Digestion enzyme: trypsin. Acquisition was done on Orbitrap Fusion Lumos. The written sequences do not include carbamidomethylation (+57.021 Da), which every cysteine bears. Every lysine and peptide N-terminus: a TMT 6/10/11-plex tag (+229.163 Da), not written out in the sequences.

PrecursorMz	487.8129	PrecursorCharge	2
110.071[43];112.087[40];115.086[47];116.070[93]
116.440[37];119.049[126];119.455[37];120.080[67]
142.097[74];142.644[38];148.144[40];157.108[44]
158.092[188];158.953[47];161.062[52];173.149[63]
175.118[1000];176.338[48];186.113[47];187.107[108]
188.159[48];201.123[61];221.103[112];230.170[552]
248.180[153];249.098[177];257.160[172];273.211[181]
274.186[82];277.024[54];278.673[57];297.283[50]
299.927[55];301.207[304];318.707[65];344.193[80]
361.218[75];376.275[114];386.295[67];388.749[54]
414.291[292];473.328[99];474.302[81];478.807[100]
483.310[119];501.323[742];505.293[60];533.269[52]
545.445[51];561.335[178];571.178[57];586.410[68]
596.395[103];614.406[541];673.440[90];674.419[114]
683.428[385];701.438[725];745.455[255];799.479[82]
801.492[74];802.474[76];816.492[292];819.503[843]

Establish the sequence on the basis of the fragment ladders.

A neutral mass of 973.611 Da follows from the precursor at m/z 487.8129 with charge 2+.

y ladder as read from the C-terminus, with water plus a proton (19.018) as the base:
y1 175.118: +156.100 = R
y2 274.186: +99.068 = V
y3 361.218: +87.032 = S
y4 474.302: +113.084 = L/I
y5 561.335: +87.033 = S
y6 674.419: +113.084 = L/I
Taking the last y ion from MH+ leaves 300.20 = A with the terminal +229.16

Series: b; read from: N-terminus; start: a proton (1.007):
b1 301.207: +300.200 = A with the terminal +229.16
b2 414.291: +113.084 = L/I
b3 501.323: +87.032 = S
b4 614.406: +113.083 = L/I
b5 701.438: +87.032 = S
From the final b ion to the whole peptide (MH+ minus water): 255.17 = a gap that could be R + V

Result: AISLSVR, 973.612 Da (calculated). Telling L from I takes more than these masses.

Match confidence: 99%
Interpreted peaks: 175.118 y1; 501.323 b3; 701.438 b5; 230.170 tag ion; 614.406 b4; 683.428 b5-H2O; 301.207 b1; 414.291 b2; 158.092 y1-NH3; 273.211 a1; 561.335 y5; 257.160 y2-NH3; 483.310 b3-H2O; 674.419 y6; 187.107 int. SV; 596.395 b4-H2O; 478.807 precursor-H2O^2+; 473.328 a3; 673.440 a5; 274.186 y2; 474.302 y4; 344.193 y3-NH3; 361.218 y3; 586.410 a4; 386.295 a2; 201.123 int. IS; 157.108 y1-H2O; 112.087 immonium R-NH3